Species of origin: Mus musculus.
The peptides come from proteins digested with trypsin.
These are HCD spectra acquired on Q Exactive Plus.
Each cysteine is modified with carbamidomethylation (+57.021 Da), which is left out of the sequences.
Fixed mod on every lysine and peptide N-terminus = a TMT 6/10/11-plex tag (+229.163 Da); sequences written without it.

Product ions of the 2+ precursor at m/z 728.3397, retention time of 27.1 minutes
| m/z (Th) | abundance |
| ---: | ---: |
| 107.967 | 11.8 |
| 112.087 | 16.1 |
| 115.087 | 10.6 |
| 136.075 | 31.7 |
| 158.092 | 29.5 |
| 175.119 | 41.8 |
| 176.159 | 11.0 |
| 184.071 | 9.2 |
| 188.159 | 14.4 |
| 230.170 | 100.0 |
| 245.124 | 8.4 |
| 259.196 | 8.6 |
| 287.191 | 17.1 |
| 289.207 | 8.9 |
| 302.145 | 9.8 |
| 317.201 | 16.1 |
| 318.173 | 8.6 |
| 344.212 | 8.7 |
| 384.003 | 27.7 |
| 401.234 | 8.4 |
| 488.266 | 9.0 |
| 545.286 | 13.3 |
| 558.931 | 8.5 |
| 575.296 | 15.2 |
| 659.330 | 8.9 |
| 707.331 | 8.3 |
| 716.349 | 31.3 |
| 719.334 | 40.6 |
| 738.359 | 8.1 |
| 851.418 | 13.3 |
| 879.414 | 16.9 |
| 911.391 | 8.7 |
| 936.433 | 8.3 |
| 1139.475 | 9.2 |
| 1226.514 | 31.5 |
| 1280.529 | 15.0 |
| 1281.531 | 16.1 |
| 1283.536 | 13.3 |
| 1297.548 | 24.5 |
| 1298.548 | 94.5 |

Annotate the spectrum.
{"y1 +R": 175.119, "y11": 911.391, "b1 +G": 287.191, "b2 +G": 344.212, "b3 +G": 401.234, "b5 +GS": 545.286, "b7 +GG": 659.330, "b8 +G": 716.349, "b9 +Y": 879.414, "b10 +G": 936.433, "y1-17": 158.092, "y2-17": 245.124, "y3-17": 302.145, "a1": 259.196, "a9": 851.418, "p-18^2": 719.334, "R-17 immonium": 112.087, "Y immonium": 136.075, "intact tag": 230.170}

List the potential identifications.
GGGGSGGGYGGGSGSR - almost certain

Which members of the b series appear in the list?
b1, b2, b3, b5, b7, b8, b9 and b10.

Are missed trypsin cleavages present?
Zero missed sites.